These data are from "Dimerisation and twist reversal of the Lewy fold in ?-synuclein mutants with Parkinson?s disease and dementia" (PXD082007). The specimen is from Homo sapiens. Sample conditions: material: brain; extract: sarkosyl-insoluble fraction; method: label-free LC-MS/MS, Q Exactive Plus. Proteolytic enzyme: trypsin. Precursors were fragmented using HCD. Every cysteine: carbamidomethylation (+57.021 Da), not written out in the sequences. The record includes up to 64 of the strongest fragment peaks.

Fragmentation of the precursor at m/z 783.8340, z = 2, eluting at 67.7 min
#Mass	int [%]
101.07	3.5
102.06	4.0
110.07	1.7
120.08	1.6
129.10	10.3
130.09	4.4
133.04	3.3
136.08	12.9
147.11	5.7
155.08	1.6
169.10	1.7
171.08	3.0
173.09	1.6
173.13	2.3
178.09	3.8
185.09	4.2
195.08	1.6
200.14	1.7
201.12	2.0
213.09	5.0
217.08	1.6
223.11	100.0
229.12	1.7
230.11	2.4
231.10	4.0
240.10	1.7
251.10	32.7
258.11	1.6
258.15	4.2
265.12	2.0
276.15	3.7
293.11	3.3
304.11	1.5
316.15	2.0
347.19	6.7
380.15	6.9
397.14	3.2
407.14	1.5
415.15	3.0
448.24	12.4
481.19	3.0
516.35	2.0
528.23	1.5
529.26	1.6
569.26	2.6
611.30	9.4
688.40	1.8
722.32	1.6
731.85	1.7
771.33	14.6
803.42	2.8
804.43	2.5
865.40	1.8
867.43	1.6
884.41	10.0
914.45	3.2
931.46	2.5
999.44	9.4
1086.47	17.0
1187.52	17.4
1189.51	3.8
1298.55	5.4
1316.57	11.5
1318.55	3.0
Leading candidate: SYETSDLCYTAEK
Estimated confidence: confident, 99%
Mods: only the fixed ones
Calculated mass: 1565.6556 Da
Error: -1.3 ppm
Explained intensity: 82%
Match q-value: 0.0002
Source protein: Microtubule-associated protein 1B (MAP1B, P46821)
Protein positions: 2058-2070
Species: Homo sapiens
Observed mass: 1565.653 Da
Stretches of unproven order: S1-Y2
Assignments: y1+ 147.11; y2+ 276.15; y3+ 347.19; y4+ 448.24; y5+ 611.30; y6+ 771.33; y7+ 884.41; y8+ 999.44; y9+ 1086.47; y10+ 1187.52; y11+ 1316.57; b2+ 251.10; b3+ 380.15; b4+ 481.19; y1-H2O+ 129.10; y1-NH3+ 130.09; y2-H2O+ 258.15; y11-H2O+ 1298.55; a2+ 223.11; internal TA-H2O 155.08; internal TA 173.09; internal DL-CO 201.12; internal ET-H2O 213.09; internal DL 229.12; internal ET 231.10; internal YT 265.12; internal YE 293.11; internal TSD 304.11; internal SDL 316.15; imm E 102.06; imm C(cam) 133.04; imm Y 136.08